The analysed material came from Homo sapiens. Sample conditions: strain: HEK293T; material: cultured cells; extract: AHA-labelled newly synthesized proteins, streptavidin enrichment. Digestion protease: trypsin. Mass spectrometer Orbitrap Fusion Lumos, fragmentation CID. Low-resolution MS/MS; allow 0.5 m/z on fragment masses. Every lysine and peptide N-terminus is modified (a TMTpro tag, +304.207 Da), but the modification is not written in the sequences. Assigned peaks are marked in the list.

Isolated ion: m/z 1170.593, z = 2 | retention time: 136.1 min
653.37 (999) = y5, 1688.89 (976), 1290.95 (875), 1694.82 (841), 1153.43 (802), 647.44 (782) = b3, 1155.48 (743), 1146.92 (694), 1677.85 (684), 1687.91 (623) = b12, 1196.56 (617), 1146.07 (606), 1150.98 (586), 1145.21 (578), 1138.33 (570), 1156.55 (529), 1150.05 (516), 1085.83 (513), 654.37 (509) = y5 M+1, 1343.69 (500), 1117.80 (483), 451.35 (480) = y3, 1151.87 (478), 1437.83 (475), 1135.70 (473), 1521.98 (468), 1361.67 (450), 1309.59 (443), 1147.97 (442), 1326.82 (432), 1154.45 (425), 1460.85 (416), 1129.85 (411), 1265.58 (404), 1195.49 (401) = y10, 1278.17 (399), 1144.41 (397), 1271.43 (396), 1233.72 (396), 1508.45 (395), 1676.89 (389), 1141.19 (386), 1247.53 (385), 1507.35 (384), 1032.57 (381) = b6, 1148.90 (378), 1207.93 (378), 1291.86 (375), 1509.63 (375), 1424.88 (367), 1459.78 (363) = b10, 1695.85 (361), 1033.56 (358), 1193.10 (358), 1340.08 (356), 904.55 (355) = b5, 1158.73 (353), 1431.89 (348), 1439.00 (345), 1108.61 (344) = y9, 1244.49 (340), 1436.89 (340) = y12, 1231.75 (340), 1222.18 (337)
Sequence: NLDQEQLSQVLDAMFER
Chance of being right: 0.99
Alternatives: none
Mods: only the fixed ones
Molecular formula: C94[13C]7H163N25[15N]2O34S
Explained intensity: 18%
Source protein: cAMP-dependent protein kinase type II-alpha regulatory subunit (PRKAR2A, P13861)
Precursor neutral mass: 2339.171 Da
Residues the ladder does not order: N1-D3, Q4-E5, Q9-V10, L11-D12, A13-M14, F15-R17